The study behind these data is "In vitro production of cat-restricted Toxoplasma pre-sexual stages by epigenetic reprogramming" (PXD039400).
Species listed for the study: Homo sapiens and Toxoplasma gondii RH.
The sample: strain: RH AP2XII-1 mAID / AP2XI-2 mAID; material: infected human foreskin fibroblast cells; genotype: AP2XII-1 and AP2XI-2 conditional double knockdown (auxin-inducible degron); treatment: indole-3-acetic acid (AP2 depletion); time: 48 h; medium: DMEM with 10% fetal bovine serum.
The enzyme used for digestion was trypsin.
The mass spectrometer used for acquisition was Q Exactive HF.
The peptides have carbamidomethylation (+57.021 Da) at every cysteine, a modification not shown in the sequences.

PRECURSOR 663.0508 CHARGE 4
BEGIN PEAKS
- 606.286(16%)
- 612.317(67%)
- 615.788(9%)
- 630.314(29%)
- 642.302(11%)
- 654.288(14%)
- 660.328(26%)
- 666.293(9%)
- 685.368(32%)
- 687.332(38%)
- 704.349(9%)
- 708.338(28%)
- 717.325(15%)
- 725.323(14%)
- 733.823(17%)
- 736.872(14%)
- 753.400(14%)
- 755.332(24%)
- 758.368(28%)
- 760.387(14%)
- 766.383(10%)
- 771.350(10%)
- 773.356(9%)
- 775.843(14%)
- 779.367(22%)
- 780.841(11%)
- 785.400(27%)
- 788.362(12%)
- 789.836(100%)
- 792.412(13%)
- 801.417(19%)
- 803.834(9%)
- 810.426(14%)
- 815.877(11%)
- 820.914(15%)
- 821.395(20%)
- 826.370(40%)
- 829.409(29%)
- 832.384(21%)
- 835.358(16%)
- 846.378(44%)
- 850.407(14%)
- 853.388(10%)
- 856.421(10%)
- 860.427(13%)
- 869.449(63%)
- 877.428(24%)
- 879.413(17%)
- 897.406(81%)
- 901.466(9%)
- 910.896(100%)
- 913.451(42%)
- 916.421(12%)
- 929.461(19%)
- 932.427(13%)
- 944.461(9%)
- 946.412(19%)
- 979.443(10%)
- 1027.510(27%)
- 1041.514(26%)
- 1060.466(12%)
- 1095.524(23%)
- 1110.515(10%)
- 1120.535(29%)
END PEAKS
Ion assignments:
m/z 630.314: y6
m/z 687.332: y7
m/z 758.368: y8
m/z 829.409: y9
m/z 717.325: b7
m/z 788.362: b8
m/z 725.323: b14^2
m/z 789.836: b15^2
m/z 846.378: b16^2
m/z 910.896: b17^2
m/z 946.412: b18^2
m/z 780.841: b15-18^2
Top candidate: DRGDTTAASSSRDEELEAAGPADEAK (probable, 90%)
Modified residues: none | Monoisotopic mass: 2648.1798 Da | Precursor error: -2.1 ppm | Matched intensity: 30% | Protein: Putative transmembrane protein (BN1205_044900, B9PU35) | Residues: 47-72 | Taxon: Toxoplasma gondii | Order not shown by the fragments: D1-A7, S9-E14, P21-K26